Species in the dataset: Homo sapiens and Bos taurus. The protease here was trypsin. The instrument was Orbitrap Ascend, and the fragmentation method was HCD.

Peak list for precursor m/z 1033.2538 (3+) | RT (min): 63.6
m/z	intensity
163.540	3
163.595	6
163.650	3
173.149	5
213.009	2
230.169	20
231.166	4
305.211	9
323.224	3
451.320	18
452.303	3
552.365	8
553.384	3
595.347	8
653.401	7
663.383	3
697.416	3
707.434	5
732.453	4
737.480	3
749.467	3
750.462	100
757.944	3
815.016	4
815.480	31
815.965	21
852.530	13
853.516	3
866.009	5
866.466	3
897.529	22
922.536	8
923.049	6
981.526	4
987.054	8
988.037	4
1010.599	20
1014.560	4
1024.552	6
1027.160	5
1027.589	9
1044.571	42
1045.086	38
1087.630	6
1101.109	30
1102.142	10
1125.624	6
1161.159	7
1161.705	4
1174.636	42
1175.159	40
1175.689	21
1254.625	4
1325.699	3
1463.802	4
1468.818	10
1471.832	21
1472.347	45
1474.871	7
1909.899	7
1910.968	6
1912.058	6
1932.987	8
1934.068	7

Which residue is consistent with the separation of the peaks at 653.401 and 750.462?
Delta = 97.061; match: proline (P) (residue mass 97.053).

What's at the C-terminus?
Residue: lysine (K).

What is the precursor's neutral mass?
M = (m/z − 1.00728) × 3 = 3096.740 Da.

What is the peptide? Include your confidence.
(tmtpro)-K(tmtpro)DEK(tmtpro)TDTLEDLFPTTK(tmtpro)
Probability correct: 99%

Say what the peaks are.
305.211 -> whole tag | 451.320 -> y1 | 552.365 -> y2 | 653.401 -> y3 | 707.434 -> b4++ | 732.453 -> y4-H2O | 749.467 -> b5-NH3++ | 750.462 -> y4 | 815.480 -> b6++ | 852.530 -> b2 | 866.009 -> b7++ | 897.529 -> y5 | 922.536 -> b8++ | 987.054 -> b9++ | 1010.599 -> y6 | 1027.589 -> precursor-NH3+++ | 1044.571 -> b10++ | 1101.109 -> b11++ | 1125.624 -> y7 | 1174.636 -> b12++ | 1468.818 -> y10